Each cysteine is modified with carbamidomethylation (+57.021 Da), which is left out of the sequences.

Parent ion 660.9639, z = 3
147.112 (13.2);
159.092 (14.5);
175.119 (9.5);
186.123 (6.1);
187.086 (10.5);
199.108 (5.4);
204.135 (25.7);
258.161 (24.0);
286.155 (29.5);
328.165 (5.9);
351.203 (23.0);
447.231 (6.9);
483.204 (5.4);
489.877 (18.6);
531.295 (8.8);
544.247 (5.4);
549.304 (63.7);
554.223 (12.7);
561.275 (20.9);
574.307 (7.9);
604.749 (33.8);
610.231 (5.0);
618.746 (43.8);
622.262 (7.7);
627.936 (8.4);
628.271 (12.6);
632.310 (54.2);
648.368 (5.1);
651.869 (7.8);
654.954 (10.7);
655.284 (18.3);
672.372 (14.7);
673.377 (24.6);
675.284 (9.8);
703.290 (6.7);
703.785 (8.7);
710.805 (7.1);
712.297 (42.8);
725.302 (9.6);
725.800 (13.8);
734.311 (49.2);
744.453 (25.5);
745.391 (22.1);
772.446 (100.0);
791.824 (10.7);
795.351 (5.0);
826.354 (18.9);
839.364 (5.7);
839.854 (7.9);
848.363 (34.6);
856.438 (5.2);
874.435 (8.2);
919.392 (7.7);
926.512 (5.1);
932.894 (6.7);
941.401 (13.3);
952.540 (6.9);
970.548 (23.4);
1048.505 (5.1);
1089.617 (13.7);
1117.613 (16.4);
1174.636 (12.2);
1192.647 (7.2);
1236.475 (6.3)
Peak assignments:
632.310 y6
734.311 y13^2+
848.363 y15^2+
286.155 b2
258.161 a2
745.391 y7
561.275 y5
655.284 p-NH3^3+
159.092 immonium W
725.800 y13-NH3^2+
941.401 y16^2+
628.271 y16^3+ isotope
791.824 y14^2+
654.954 p-H2O^3+
725.302 y13-H2O^2+
175.119 y1
627.936 y16^3+
874.435 y8
839.854 y15-NH3^2+
447.231 y4
932.894 y16-NH3^2+
1236.475 b10
839.364 y15-H2O^2+
544.247 y5-NH3
856.438 y8-H2O
Ranked matches:
1. VWLDPNETNEIANANSR, carrying a calcium ion in place of two protons (+37.947 Da) at an undetermined site (probable)
Protein match: Large ribosomal subunit protein eL19 (RPL19, P84098); Residues: 22-38; Protein's organism: Homo sapiens

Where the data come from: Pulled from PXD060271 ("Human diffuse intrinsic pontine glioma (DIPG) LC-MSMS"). Sample source (organism): Homo sapiens. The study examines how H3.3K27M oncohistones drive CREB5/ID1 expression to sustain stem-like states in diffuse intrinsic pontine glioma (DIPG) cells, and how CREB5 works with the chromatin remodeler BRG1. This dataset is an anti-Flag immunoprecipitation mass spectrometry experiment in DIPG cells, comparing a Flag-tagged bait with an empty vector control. Conditions of this sample: material: cells; extract: anti-Flag immunoprecipitation. Peptides were generated by digestion with trypsin. Spectra were acquired by HCD fragmentation; the instrument was Q Exactive HF.